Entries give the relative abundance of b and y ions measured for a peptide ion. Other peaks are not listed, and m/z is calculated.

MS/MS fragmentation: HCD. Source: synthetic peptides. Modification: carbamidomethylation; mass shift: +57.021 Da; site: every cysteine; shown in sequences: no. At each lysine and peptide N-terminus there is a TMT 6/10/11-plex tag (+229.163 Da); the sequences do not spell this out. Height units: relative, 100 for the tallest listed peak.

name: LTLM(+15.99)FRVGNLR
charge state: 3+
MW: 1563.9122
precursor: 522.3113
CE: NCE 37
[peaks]
175.119: 91 <y1>
279.672: 2 <y5^2>
288.203: 9 <y2>
343.254: 31 <b1>
357.722: 7 <y6^2>
402.246: 7 <y3>
431.256: 35 <y7^2>
444.302: 75 <b2>
459.267: 96 <y4>
504.299: 11 <b6^2>
557.386: 98 <b3>
558.336: 100 <y5>
561.316: 2 <y9^2>
582.344: 7 <b8^2>
611.840: 7 <y10^2>
639.366: 53 <b9^2>
695.908: 15 <b10^2>
704.421: 55 <b4>
851.490: 4 <b5>
//

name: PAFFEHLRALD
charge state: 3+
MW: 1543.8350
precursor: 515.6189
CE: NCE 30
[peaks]
134.045: 15 <y1>
247.129: 3 <y2>
362.709: 64 <y6^2>
398.260: 35 <b2>
427.230: 10 <y7^2>
474.267: 28 <y4>
479.753: 39 <b6^2>
500.764: 9 <y8^2>
536.295: 9 <b7^2>
545.328: 100 <b3>
587.351: 67 <y5>
614.345: 9 <b8^2>
649.864: 24 <b9^2>
692.397: 50 <b4>
706.406: 18 <b10^2>
724.410: 59 <y6>
821.440: 60 <b5>
853.453: 24 <y7>
1000.521: 7 <y8>
//

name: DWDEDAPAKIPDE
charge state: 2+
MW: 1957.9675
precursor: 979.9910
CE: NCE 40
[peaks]
263.087: 7 <y2>
345.197: 90 <b1>
360.140: 18 <y3>
473.224: 2 <y4>
531.276: 16 <b2>
646.303: 73 <b3>
743.883: 70 <b9^2>
775.346: 17 <b4>
800.425: 11 <b10^2>
830.482: 4 <y5>
890.373: 100 <b5>
901.519: 2 <y6>
906.464: 4 <b12^2>
961.410: 38 <b6>
998.572: 8 <y7>
1058.463: 7 <b7>
1069.609: 7 <y8>
1129.500: 11 <b8>
//

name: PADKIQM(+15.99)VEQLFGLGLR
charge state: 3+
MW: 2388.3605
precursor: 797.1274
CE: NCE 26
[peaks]
513.287: 67 <b3>
556.347: 33 <b6^2>
775.482: 100 <y7>
939.048: 67 <y14^2>
1032.584: 33 <y9>
//